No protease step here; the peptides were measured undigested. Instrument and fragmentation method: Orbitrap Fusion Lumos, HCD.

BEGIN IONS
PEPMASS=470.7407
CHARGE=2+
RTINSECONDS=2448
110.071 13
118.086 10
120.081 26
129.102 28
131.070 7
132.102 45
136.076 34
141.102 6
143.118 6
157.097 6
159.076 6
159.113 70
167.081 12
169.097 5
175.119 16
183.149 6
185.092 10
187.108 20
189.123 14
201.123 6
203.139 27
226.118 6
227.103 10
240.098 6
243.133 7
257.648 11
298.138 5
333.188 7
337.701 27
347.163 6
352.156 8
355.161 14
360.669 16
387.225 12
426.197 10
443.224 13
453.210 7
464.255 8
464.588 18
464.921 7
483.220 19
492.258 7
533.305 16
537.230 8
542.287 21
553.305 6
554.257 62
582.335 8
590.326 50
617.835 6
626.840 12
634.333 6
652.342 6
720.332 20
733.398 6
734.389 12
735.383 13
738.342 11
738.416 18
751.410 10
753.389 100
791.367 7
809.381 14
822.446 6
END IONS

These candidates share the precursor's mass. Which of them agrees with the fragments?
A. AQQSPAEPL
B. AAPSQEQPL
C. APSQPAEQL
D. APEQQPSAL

The answer is D.

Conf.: 99%
Assignments: b5 (554.257), y1 (132.102), y2 (203.139), b7-H2O (720.332), int. PEQQ (483.220), int. PEQ (355.161), b8 (809.381), y4 (387.225), b7 (738.342), b4 (426.197), b5-NH3 (537.230), b8-H2O (791.367), a2 (141.102), b3 (298.138), b2 (169.097)